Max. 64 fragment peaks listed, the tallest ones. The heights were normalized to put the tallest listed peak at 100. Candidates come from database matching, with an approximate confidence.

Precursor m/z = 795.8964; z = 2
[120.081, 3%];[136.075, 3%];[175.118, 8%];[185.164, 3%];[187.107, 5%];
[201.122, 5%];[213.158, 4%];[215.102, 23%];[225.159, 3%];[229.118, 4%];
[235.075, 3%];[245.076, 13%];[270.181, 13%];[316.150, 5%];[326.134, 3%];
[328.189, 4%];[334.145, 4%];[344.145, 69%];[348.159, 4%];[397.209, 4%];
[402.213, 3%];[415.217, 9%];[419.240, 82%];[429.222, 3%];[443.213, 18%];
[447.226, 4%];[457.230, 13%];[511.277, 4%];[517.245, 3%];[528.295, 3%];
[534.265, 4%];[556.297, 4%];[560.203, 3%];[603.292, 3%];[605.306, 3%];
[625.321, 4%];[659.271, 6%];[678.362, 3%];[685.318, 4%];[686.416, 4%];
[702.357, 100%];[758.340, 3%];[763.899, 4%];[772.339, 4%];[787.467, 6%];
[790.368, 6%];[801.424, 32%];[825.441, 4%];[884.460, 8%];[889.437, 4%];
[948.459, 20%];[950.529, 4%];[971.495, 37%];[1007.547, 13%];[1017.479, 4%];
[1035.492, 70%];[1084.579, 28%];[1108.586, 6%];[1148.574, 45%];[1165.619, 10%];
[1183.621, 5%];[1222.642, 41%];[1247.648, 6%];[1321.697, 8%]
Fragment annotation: 120.08 -> Imm-F; 175.12 -> y1; 185.16 -> int. VL-CO; 187.11 -> a2; 201.12 -> int. LS; 213.16 -> int. VL; 215.10 -> b2; 229.12 -> int. EV; 235.08 -> int. SM(ox); 245.08 -> int. DE; 316.15 -> a3; 326.13 -> b3-H2O; 334.15 -> int. SM(ox)V; 344.15 -> b3; 348.16 -> int. LSM(ox); 402.21 -> y3-NH3; 415.22 -> a4; 419.24 -> y3; 443.21 -> b4; 447.23 -> int. VLSM(ox); 457.23 -> int. DEVL; 517.25 -> y4-NH3; 534.27 -> y4; 556.30 -> b5; 605.31 -> y5; 625.32 -> b6-H2O; 702.36 -> y6; 763.90 -> precursor-CH4SO(2+); 790.37 -> b7; 801.42 -> y7; 825.44 -> b8-CH4SO; 884.46 -> y8-CH4SO; 889.44 -> b8; 948.46 -> y8; 971.50 -> y9-CH4SO; 1017.48 -> y9-H2O; 1035.49 -> y9; 1084.58 -> y10-CH4SO; 1148.57 -> y10; 1247.65 -> y11
Potential peptides:
1) VDEVLSM(ox)VPADPFR	high
PTMs: oxidation on M7 | Calculated monoisotopic mass: 1589.7759 Da | Error: +1.4 ppm | Explained intensity: 81% | Cleavages seen: 11 of 13 | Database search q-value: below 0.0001 | Source protein: Dense granule protein GRA12 (GRA12, S8GHD8) | Protein positions: 252-265 | Observed mass: 1589.778 Da | Residues whose order the peaks leave open: V1-D2, P12-F13

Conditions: The origin of the sample is Toxoplasma gondii ME49. Conditions of this sample: strain: ME49; extract: in-gel tryptic digest. Digestion was done with trypsin. Measurements were performed with Orbitrap Eclipse as the instrument.